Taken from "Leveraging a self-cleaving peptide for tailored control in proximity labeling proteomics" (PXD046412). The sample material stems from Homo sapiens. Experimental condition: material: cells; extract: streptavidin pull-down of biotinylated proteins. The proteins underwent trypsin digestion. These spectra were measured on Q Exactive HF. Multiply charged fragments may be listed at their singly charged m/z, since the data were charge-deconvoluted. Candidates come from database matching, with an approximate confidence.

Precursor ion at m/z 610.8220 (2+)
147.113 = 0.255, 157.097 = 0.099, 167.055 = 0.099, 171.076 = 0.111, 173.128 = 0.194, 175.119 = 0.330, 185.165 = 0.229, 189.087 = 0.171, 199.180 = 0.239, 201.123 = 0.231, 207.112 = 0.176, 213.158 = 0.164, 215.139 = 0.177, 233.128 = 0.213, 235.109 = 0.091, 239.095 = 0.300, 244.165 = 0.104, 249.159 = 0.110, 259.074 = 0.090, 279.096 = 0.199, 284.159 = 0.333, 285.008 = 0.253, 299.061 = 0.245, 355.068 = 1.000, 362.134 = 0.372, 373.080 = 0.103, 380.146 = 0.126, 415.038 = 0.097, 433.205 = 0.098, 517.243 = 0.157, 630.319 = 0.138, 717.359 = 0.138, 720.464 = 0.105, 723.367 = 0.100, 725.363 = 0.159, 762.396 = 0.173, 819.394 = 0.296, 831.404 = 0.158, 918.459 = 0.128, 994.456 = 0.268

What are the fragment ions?
175.12 [y1], 199.18 [a2], 517.24 [y5], 630.32 [y6], 717.36 [y7], 831.40 [y8], 994.46 [y9]

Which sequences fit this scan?
LIYNSLGGNNR
ID confidence: almost certain

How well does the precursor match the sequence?
Compared with the calculated m/z (610.8227), the error amounts to -1.2 ppm.

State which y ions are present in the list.
y1, y5, y6, y7, y8 and y9.